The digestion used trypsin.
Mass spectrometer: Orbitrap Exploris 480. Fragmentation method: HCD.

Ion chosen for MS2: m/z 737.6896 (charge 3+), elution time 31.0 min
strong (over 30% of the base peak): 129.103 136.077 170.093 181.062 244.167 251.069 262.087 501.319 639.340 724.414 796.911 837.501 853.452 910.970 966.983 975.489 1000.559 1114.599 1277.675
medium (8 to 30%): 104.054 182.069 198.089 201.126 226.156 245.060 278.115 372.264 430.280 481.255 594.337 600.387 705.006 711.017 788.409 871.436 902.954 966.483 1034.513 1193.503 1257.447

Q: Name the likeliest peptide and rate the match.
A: NM(+15.99)EDIDSIYNYINTHKPK (99%)

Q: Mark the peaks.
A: imm(Y) at 136.077 | y(2) at 244.167 | b(2) at 262.087 | y(15)(2+) at 910.970 | y(16)(2+) at 975.489 | y(13)(2+) at 796.911 | y(6) at 724.414 | y(10) at 1277.675 | y(7) at 837.501 | y(1)-H2O at 129.103 | y(9) at 1114.599 | y(10)(2+) at 639.340 | y(14)(2+) at 853.452 | y(8) at 1000.559 | y(16)-NH3(2+) at 966.983 | b(2)-CH4SO at 198.089 | y(3) at 372.264 | imm(M) at 104.054 | NTHK internal at 481.255 | y(13)-NH3(2+) at 788.409 | b(2)-NH3 at 245.060 | SI internal at 201.126 | y(2)-H2O at 226.156 | YN internal at 278.115 | y(16)-H2O(2+) at 966.483

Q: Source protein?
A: Coenzyme A disulfide reductase (DEACI_2816, A0A8S0Y3U5), residues 136 to 153.

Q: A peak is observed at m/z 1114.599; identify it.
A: The ion at m/z 1114.599 is y(9), corresponding to the last 9 residues (NYINTHKPK), charge 1+.

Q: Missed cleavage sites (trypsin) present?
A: It has none.

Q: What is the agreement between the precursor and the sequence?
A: Theoretical m/z 737.6844; mass error +7.0 ppm.